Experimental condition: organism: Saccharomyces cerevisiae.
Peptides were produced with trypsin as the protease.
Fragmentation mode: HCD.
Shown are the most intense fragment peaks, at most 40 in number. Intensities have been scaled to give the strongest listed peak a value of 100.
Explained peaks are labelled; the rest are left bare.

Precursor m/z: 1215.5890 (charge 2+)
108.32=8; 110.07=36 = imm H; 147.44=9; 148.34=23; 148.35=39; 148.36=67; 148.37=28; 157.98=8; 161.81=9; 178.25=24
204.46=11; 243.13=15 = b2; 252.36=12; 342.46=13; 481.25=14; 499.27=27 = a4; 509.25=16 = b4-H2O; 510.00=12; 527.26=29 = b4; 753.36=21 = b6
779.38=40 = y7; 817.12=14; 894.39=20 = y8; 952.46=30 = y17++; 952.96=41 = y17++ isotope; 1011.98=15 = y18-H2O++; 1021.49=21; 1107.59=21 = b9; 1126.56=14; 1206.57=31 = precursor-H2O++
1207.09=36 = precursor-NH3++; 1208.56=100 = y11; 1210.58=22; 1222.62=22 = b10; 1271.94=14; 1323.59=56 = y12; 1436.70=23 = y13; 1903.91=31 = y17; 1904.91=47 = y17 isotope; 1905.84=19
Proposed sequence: ELFHPEQLIN(+0.98)GKEDAANNYAR, 0.90
Chemical formula: C106H160N30O36 | Precursor error: +0.9 ppm | Backbone bonds with an ion: 8 of 20 | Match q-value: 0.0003 | Measured neutral mass: 2429.163 Da | Order taken from the database: E1-L2, F3-H4, P5-E6, Q7-L8, G11-E13, A15-R21